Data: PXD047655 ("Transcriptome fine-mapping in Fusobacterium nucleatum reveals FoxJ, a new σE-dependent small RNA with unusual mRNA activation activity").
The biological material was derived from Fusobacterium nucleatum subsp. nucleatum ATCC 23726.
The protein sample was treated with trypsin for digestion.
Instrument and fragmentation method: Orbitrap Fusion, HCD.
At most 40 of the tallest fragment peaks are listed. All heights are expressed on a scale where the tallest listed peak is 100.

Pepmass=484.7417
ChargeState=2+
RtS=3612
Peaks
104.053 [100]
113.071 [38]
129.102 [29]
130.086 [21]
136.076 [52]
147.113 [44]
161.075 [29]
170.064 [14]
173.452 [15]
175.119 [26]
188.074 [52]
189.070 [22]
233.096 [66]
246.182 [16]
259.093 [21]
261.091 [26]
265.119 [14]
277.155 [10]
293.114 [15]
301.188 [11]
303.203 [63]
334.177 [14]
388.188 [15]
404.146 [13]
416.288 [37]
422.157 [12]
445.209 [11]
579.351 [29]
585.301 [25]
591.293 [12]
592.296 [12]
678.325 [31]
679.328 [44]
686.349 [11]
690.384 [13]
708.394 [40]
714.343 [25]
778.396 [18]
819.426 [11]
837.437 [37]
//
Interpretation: MEEYLGVK
Estimated confidence: high, 99%
Modified residues: none
Bonds covered: 7 of 7
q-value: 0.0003
Species: Fusobacterium nucleatum
Observed mass: 967.469 Da
Stretches of unproven order: none
Peak annotations: y1 = 147.113, y2 = 246.182, y3 = 303.203, y4 = 416.288, y5 = 579.351, y6 = 708.394, y7 = 837.437, b2 = 261.091, y1-18 = 129.102, y1-17 = 130.086, y6-18 = 690.384, y7-18 = 819.426, a2 = 233.096, internal EE = 259.093, internal EY-28 = 265.119, internal YL = 277.155, internal EY = 293.114, internal YLG = 334.177, internal EEY-18 = 404.146, internal EEY = 422.157, M immonium = 104.053, Y immonium = 136.076